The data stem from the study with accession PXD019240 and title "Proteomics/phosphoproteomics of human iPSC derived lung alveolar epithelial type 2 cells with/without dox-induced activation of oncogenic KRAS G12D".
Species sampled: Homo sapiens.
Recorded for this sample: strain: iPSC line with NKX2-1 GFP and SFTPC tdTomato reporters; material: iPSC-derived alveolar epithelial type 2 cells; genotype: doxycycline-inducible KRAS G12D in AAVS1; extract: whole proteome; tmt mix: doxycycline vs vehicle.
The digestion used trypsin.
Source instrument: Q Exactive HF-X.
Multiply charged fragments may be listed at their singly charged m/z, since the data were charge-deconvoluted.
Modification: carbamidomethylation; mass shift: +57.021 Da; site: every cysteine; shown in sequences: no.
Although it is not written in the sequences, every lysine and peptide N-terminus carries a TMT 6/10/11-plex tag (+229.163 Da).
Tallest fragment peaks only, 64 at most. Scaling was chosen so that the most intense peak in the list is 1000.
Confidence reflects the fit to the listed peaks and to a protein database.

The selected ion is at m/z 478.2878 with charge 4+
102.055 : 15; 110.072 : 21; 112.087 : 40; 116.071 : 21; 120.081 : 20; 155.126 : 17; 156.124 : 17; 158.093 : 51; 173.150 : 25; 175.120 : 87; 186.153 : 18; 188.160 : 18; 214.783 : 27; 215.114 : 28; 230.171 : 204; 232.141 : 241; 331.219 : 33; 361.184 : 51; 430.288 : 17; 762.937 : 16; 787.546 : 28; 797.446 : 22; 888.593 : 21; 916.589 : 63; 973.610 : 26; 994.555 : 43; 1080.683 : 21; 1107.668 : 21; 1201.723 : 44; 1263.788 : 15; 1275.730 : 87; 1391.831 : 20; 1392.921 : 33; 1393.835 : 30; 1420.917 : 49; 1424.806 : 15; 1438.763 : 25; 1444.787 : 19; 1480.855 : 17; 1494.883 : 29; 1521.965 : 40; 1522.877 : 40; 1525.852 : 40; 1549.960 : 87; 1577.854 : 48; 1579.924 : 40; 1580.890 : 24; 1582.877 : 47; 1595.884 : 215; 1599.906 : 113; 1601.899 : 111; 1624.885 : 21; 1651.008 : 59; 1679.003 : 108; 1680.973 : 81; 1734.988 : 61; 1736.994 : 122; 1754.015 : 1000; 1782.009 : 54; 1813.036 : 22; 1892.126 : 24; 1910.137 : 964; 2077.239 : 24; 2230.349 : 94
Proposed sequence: TVKEFKEEGR
Confidence: 99%
Chemical formula: C77[13C]12H147N18[15N]3O24; Monoisotopic mass: 1909.1241 Da; Error: -1.1 ppm; Explained intensity: 46%; Bond coverage: 8 of 9; Protein match: Coiled-coil domain-containing protein 93 (CCDC93, Q567U6); Species: Homo sapiens; Measured neutral mass: 1909.122 Da
Assigned peaks:
102.055 : 15 [imm E]; 110.072 : 21 [unassigned]; 112.087 : 40 [imm R-17]; 116.071 : 21 [unassigned]; 120.081 : 20 [imm F]; 155.126 : 17 [unassigned]; 156.124 : 17 [unassigned]; 158.093 : 51 [y1-17]; 173.150 : 25 [unassigned]; 175.120 : 87 [y1]; 186.153 : 18 [unassigned]; 188.160 : 18 [unassigned]; 214.783 : 27 [unassigned]; 215.114 : 28 [y2-17]; 230.171 : 204 [cleaved tag]; 232.141 : 241 [y2]; 331.219 : 33 [b1]; 361.184 : 51 [y3]; 430.288 : 17 [b2]; 762.937 : 16 [unassigned]; 787.546 : 28 [b3]; 797.446 : 22 [unassigned]; 888.593 : 21 [a4]; 916.589 : 63 [b4]; 973.610 : 26 [unassigned]; 994.555 : 43 [y6]; 1080.683 : 21 [unassigned]; 1107.668 : 21 [unassigned]; 1201.723 : 44 [unassigned]; 1263.788 : 15 [unassigned]; 1275.730 : 87 [unassigned]; 1391.831 : 20 [unassigned]; 1392.921 : 33 [a6]; 1393.835 : 30 [unassigned]; 1420.917 : 49 [b6]; 1424.806 : 15 [unassigned]; 1438.763 : 25 [unassigned]; 1444.787 : 19 [unassigned]; 1480.855 : 17 [y8]; 1494.883 : 29 [unassigned]; 1521.965 : 40 [a7]; 1522.877 : 40 [unassigned]; 1525.852 : 40 [unassigned]; 1549.960 : 87 [b7]; 1577.854 : 48 [unassigned]; 1579.924 : 40 [y9]; 1580.890 : 24 [unassigned]; 1582.877 : 47 [unassigned]; 1595.884 : 215 [unassigned]; 1599.906 : 113 [unassigned]; 1601.899 : 111 [unassigned]; 1624.885 : 21 [unassigned]; 1651.008 : 59 [a8]; 1679.003 : 108 [b8]; 1680.973 : 81 [unassigned]; 1734.988 : 61 [unassigned]; 1736.994 : 122 [unassigned]; 1754.015 : 1000 [unassigned]; 1782.009 : 54 [unassigned]; 1813.036 : 22 [unassigned]; 1892.126 : 24 [unassigned]; 1910.137 : 964 [precursor]; 2077.239 : 24 [unassigned]; 2230.349 : 94 [unassigned]